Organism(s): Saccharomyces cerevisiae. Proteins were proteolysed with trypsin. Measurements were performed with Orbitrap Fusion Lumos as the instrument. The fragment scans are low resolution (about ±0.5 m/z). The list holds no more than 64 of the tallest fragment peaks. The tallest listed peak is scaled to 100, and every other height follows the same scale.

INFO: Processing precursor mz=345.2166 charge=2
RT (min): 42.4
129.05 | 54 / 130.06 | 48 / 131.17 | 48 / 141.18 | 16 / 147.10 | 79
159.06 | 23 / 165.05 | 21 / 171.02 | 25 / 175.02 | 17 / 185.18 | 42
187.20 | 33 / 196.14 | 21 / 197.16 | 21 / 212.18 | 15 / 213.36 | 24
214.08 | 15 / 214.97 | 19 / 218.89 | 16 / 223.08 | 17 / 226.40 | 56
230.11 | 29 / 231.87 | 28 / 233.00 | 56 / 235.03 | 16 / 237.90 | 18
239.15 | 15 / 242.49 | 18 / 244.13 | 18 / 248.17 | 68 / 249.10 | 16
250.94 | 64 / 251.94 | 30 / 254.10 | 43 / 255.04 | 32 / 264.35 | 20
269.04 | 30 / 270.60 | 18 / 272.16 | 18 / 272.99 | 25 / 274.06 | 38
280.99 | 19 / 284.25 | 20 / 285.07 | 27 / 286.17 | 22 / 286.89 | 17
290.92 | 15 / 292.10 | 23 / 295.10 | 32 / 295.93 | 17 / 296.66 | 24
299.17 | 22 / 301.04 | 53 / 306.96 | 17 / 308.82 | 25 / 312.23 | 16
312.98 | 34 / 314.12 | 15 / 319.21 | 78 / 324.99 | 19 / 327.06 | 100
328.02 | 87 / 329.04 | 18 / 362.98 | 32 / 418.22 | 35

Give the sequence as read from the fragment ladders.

Precursor m/z 345.2166 at 2+ works out to 688.419 Da neutral mass.

y ladder from the C-terminus, baseline water + proton = 19.018:
y1 147.10: +128.08 = K/Q
y2 248.17: +101.07 = T
y3 319.21: +71.04 = A
y4 418.22: +99.01 = V
From the final y ion to the full peptide (MH+): 271.21 = a mass that would fit D + R

b-ion series, N-terminus onward, starting at 1.007 (a proton):
b2 159.06: +158.05 = a mass that would fit A + S, or G + T
b3 272.16: +113.10 = L/I

These singly charged ions give only part of the sequence: (158.05 Da)LVAT(K/Q). Any L could be I.

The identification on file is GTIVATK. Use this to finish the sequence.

158.05 Da is GT, whose residues add up to 158.069.
The whole peptide comes to 688.412 Da, against 688.419 measured.

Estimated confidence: 99%
Ion assignments: y1 (147.10); y2 (248.17); y3 (319.21); y4 (418.22); b2 (159.06); b3 (272.16); a2 (131.17); a3 (244.13)